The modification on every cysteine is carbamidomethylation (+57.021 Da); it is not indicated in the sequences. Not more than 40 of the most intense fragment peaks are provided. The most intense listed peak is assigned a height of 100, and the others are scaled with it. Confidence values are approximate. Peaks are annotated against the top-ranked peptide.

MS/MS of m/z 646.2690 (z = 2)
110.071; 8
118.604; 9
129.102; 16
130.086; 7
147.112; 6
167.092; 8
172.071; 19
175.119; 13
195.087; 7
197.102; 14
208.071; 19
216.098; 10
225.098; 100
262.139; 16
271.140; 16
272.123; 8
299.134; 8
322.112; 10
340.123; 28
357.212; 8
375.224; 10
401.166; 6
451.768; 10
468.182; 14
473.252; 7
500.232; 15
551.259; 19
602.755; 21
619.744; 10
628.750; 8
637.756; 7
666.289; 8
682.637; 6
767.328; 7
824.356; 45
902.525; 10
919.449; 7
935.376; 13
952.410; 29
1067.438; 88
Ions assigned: 175.119 y_1 +R | 551.259 y_5 | 666.289 y_6 +D | 767.328 y_7 +T | 824.356 y_8 +G | 952.410 y_9 +Q | 1067.438 y_10 +D | 602.755 y_11++ +H | 225.098 b_2 +SH | 340.123 b_3 +D | 468.182 b_4 +Q | 935.376 y_9-NH3 | 322.112 b_3-H2O | 197.102 a_2 | 637.756 precursor-NH3++ | 110.071 Imm-H
Putative peptide: SHDQGTDSMSAR
Posterior probability: 0.99
Formula: C48H78N18O22S; Mass error: -1.9 ppm; Explained intensity: 63%; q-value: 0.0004; Neutral mass: 1290.523 Da; Order taken from the database: S8-A11

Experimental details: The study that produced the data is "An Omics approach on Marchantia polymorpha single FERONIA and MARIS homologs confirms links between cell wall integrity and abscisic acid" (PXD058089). Sample species: Marchantia polymorpha. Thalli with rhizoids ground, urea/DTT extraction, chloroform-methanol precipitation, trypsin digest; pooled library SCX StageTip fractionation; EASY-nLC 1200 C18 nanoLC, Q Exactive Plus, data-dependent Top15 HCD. Recorded for this sample: run type: fraction series; material: thallus with rhizoids; pooled conditions: Tak-1, Tak-2, Mpfer-1, Mpmri-1; extract: strong cation exchange fractionation; fraction: SCX fraction 7. Peptides were generated by digestion with trypsin. The instrument was Q Exactive Plus, and the fragmentation method was HCD.